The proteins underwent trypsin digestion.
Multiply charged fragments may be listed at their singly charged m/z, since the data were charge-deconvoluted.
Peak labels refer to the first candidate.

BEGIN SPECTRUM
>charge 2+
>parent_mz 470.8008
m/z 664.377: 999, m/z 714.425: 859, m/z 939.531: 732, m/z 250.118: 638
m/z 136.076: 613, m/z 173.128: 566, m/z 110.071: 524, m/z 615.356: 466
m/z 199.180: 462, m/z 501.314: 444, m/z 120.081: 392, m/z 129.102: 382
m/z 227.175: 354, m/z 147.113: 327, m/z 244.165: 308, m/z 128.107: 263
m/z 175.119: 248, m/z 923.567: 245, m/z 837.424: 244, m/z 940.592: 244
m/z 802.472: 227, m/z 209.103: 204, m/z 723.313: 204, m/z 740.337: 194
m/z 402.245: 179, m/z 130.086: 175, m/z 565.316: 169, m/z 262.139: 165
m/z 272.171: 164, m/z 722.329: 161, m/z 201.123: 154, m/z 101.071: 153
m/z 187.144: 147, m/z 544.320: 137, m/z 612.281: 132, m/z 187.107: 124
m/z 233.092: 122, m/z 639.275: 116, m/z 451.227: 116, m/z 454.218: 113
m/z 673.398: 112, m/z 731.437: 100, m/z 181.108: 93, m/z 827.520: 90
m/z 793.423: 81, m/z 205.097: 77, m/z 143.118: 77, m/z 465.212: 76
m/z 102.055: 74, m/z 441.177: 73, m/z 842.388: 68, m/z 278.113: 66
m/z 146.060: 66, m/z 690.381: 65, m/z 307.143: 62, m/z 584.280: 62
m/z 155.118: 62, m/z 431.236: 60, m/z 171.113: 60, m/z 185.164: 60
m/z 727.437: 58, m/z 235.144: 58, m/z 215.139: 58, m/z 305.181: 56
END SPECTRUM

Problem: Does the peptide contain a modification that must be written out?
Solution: The answer is no.

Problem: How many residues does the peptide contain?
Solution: Residue count: 8.

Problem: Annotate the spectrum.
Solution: imm Q 101.07, y1 175.12, a2 199.18, b2 227.18, y3 431.24, y4 544.32, y5 615.36, y6 714.43, prec 940.59

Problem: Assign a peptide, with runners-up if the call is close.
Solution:
1. ILVAIQQR	very strong, 99%

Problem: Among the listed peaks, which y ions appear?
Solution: y1, y3, y4, y5 and y6.

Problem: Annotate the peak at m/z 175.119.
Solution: m/z: 175.119 | Ion: y1 | Description: the last residue (R), charge 1+